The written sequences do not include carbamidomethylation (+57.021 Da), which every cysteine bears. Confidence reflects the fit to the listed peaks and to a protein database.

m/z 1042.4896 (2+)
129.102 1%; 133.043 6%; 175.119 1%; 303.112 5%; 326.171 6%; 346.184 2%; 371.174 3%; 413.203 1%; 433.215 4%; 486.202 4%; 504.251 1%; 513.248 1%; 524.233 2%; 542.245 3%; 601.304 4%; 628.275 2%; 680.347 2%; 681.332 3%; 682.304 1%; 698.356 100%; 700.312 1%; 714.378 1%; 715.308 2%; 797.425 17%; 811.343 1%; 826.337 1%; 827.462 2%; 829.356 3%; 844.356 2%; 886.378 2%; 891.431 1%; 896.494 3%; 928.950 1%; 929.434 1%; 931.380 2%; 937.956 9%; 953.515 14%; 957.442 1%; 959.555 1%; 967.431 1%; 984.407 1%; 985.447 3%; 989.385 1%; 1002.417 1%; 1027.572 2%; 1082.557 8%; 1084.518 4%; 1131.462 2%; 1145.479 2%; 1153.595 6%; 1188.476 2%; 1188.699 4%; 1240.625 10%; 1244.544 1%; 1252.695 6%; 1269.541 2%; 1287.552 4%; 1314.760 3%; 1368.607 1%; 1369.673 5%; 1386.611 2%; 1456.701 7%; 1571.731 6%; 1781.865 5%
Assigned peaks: 175.12 = y1 +R; 346.18 = y4 +GGG; 433.22 = y5 +S; 504.25 = y6 +A; 601.30 = y7 +P; 698.36 = y8 +P; 797.43 = y9 +V; 896.49 = y10 +V; 953.52 = y11 +G; 1082.56 = y12 +E; 1153.60 = y13 +A; 1240.63 = y14 +S; 1369.67 = y15 +E; 1456.70 = y16 +S; 1571.73 = y17 +D; 1781.87 = y19 +PL; 891.43 = y19^2; 303.11 = b3 +AAC; 513.25 = b5 +PL; 628.28 = b6 +D; 715.31 = b7 +S; 844.36 = b8 +E; 931.38 = b9 +S; 1002.42 = b10 +A; 1131.46 = b11 +E; 1188.48 = b12 +G; 1287.55 = b13 +V; 1386.61 = b14 +V; 680.35 = y8-H2O; 681.33 = y8-NH3; 826.34 = b8-H2O; 984.41 = b10-H2O; 1269.54 = b13-H2O; 1368.61 = b14-H2O; 326.17 = internal PLD; 371.17 = internal CPL; 413.20 = internal PLDS; 486.20 = internal CPLD; 542.25 = internal PLDSE; 133.04 = imm. C(cam)
Proposed peptide: AACPLDSESAEGVVPPASGGGR
ID confidence: 99%
Formula: C85H138N26O33S | Intensity explained: 82% | Backbone bonds with an ion: 16 of 21 | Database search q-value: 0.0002 | Protein match: Transforming acidic coiled-coil-containing protein 2 (TACC2, O95359) | Protein's organism: Homo sapiens | Order taken from the database: A1-C3, P4-L5

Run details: The sample is from Homo sapiens. Sample details: material: right atrium biopsy; clinical group: mitral valve regurgitation; fraction: 7. The digestion used trypsin. The spectra come from Q Exactive, and fragmentation was by HCD.